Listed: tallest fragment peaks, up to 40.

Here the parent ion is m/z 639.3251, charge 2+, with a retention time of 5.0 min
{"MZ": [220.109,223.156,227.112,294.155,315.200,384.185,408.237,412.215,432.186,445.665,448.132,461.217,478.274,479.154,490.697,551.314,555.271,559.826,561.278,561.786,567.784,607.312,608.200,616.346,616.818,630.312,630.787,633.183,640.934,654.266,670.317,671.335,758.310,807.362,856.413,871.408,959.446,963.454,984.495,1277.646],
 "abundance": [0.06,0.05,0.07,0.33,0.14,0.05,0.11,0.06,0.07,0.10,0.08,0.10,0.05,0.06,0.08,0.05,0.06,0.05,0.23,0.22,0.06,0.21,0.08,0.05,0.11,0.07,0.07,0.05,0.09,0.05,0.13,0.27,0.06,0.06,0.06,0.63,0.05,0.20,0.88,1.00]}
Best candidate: [Carbamidomethyl]-VHLAEPSGDPAK
Confidence: 80%
Other candidates: none of these (20%)
Precursor neutral mass: 1276.636 Da
Fragment assignments: 294.155 (b2), 315.200 (y3), 412.215 (y4-H2O), 478.274 (b4), 561.278 (y11^2), 607.312 (b5), 630.312 (prec-H2O^2), 671.335 (y7), 871.408 (y9), 963.454 (b9), 984.495 (y10), 1277.646 (prec)

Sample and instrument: organism=Mus musculus. Anti-FLAG immunoprecipitation of testis lysates, or biotin proximity labelling (250 µM biotin, 16 h) of cauda epididymal sperm followed by streptavidin pull-down; nanoLC C18 reversed-phase coupled to a timsTOF Pro, Mascot/SwissProt search, Scaffold quantification. Sample conditions: method: nanoLC-MS/MS, timsTOF Pro. Protein cleavage by trypsin.